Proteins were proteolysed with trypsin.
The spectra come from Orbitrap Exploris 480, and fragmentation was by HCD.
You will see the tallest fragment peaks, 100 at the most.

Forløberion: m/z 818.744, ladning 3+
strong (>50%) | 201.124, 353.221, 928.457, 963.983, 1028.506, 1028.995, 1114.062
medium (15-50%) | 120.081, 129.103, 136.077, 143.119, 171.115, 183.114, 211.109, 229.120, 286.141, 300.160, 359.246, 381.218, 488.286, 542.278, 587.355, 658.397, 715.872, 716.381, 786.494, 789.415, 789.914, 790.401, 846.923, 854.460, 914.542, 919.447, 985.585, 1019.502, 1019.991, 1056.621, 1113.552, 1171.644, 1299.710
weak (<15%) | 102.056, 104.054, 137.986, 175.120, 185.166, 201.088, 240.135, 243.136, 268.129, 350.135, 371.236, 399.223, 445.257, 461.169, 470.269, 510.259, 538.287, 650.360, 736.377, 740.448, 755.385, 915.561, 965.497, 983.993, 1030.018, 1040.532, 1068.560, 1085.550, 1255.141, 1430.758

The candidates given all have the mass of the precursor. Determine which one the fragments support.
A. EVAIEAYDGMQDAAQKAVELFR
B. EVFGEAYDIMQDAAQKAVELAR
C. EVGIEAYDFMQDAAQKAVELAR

C, that is, EVGIEAYDFMQDAAQKAVELAR.

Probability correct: 99%
Fragment ions: 175.120 (y1), 359.246 (y3), 488.286 (y4), 587.355 (y5), 658.397 (y6), 786.494 (y7), 914.542 (y8), 985.585 (y9), 1056.621 (y10), 1171.644 (y11), 1299.710 (y12), 650.360 (y12++), 1430.758 (y13), 715.872 (y13++), 789.415 (y14++), 846.923 (y15++), 928.457 (y16++), 963.983 (y17++), 1028.506 (y18++), 1113.552 (y20++), 229.120 (b2), 286.141 (b3), 399.223 (b4), 470.269 (y4-H2O), 919.447 (y16-H2O++), 1019.502 (y18-H2O++), 1019.991 (y18-NH3++), 211.109 (b2-H2O), 268.129 (b3-H2O), 381.218 (b4-H2O), 510.259 (b5-H2O), 102.056 (a1), 201.124 (a2), 143.119 (int GI-CO), 171.115 (int GI), 201.088 (int EA), 243.136 (int IE), 300.160 (int GIE), 350.135 (int AYD), 104.054 (imm M), 120.081 (imm F), 136.077 (imm Y), 789.914 (y14++ M+1), 1114.062 (y20++ M+1)
Another precursor seems to contribute: TKEPGSLGEPLYLDVVNVFYGR, charge 3, m/z 818.44; its peaks: 542.278 (y4), 755.385 (y6), 854.460 (y7), 1068.560 (y9)